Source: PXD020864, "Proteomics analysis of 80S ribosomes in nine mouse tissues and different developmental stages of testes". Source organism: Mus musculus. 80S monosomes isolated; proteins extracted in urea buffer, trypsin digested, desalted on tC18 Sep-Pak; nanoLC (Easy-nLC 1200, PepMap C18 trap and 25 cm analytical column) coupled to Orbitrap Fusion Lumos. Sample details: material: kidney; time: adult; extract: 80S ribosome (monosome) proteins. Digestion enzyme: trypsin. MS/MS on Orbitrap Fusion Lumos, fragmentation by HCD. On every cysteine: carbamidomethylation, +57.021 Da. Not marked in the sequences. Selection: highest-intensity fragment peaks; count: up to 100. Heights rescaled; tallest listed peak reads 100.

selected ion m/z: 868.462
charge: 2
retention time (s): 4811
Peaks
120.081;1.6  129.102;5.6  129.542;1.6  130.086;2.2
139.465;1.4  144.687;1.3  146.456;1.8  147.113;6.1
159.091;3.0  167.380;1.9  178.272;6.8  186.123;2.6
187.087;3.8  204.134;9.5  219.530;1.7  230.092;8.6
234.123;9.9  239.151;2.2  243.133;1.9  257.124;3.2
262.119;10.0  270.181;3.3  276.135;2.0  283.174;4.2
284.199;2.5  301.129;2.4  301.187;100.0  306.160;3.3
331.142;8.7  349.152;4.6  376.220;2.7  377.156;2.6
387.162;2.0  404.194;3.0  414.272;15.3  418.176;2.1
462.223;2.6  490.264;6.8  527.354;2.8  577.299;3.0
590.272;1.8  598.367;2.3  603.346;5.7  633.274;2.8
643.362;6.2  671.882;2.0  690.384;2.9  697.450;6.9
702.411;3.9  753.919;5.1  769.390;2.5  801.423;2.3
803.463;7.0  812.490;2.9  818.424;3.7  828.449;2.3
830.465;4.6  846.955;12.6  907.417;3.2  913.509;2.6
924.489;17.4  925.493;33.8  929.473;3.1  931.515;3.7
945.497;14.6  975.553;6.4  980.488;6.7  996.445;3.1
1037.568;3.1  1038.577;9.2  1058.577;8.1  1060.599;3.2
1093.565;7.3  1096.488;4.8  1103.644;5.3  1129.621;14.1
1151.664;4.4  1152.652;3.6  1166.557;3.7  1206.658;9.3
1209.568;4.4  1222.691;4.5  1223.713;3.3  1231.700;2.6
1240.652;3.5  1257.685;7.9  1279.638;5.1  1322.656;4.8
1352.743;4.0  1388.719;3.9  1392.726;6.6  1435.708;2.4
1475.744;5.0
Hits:
  (+43.01)-WFQQKYDGIILPGK [0.90]
Modifications: carbamylation on the N-terminus; Molecular formula: C83H122N20O21; Calculated mass: 1734.9093 Da; Matched intensity: 39%; Cleavages seen: 13 of 13; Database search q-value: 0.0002; Protein match: Large ribosomal subunit protein uL5 (Rpl11, Q9CXW4); Taxon: Mus musculus; Stretches of unproven order: none
Peaks accounted for: 120.081 immonium F, 129.102 y1-H2O, 130.086 y1-NH3, 147.113 y1, 159.091 immonium W, 186.123 y2-H2O, 204.134 y2, 230.092 b1, 283.174 y3-H2O, 284.199 internal GII, 301.187 y3, 377.156 b2, 404.194 internal FQQ, 414.272 y4, 527.354 y5, 633.274 b4, 671.882 y12-NH3++, 697.450 y7, 753.919 y13++, 812.490 y8, 907.417 b6-NH3, 975.553 y9, 1096.488 b8, 1103.644 y10, 1209.568 b9, 1231.700 y11, 1322.656 b10